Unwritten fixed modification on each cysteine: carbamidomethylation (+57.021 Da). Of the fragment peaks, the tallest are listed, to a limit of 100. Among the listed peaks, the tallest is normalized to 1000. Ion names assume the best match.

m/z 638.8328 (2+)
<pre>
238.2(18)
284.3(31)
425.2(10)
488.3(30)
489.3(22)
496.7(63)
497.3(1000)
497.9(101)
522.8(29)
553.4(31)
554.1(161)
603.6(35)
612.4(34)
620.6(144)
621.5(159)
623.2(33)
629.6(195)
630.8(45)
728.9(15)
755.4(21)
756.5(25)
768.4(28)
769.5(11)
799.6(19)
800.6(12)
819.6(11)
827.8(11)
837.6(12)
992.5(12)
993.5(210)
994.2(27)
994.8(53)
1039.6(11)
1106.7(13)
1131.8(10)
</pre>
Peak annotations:
m/z 238.2: y(2)
m/z 284.3: b(3)
m/z 488.3: y(10)-H2O++
m/z 497.3: y(10)++
m/z 554.1: y(11)++
m/z 603.6: y(12)++
m/z 620.6: b(7)-NH3
m/z 623.2: y(6)-NH3
m/z 629.6: parent-H2O++
m/z 768.4: y(8)
m/z 769.5: y(8) 13C
m/z 993.5: y(10)
m/z 1039.6: b(11)
Proposed peptide: AVIPQGAAESDGR[+6.0201] [99%]
Molecular formula: C46[13C]6H87N17O20 | Share of listed intensity explained: 72% | Organism: Homo sapiens | Order not shown by the fragments: P4-Q5, G6-D11, G12-R13

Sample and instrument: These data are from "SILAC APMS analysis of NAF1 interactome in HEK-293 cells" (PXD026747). Origin (species): Homo sapiens. Sample details: strain: Flp-In T-REx 293; material: cells; time: 3 h induction. The sample was digested using trypsin. Acquired on LTQ Orbitrap Elite. Fragment m/z values are accurate only to about 0.5.